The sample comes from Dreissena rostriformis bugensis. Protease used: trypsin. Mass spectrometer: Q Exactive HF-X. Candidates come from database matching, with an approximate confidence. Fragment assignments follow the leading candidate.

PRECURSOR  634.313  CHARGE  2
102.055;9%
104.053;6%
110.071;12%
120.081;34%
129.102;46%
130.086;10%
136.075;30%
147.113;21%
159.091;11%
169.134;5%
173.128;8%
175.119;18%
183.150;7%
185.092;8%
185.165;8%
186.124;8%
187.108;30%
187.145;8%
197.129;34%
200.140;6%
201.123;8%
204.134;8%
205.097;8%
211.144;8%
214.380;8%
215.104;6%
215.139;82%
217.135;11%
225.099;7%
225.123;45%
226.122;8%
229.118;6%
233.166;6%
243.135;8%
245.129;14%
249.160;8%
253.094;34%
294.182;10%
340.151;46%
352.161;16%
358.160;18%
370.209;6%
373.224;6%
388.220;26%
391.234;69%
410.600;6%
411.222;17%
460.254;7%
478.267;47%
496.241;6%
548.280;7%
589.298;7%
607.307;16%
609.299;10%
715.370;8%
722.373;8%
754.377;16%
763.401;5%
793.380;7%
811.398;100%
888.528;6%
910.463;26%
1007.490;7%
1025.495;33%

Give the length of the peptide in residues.
Its length is 11 residues.

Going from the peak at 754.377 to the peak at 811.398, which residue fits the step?
The separation is 57.021, consistent with glycine (G) at residue mass 57.021.

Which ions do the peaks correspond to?
y7 at 811.398, a2 at 215.139, y3 at 391.234, y4 at 478.267, y1-H2O at 129.102, b3-H2O at 340.151, b2-H2O at 225.123, imm. F at 120.081, y9 at 1025.495, internal-DV-CO at 187.108, y8 at 910.463, y1 at 147.113, b3 at 358.160, y5 at 607.307, y6 at 754.377, internal-PF at 245.129, internal-PF-CO at 217.135, y1-NH3 at 130.086, y2 at 294.182, a1 at 102.055, internal-GF at 205.097, internal-SP at 185.092, internal-LD-CO at 201.123, b2 at 243.135, y7-H2O at 793.380, y5-H2O at 589.298, y4-H2O at 460.254, y9-H2O at 1007.490, internal-LD at 229.118, y3-H2O at 373.224, b5-H2O at 496.241, internal-DV at 215.104

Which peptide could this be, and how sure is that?
ELDVGFESPFK (confidence 99%)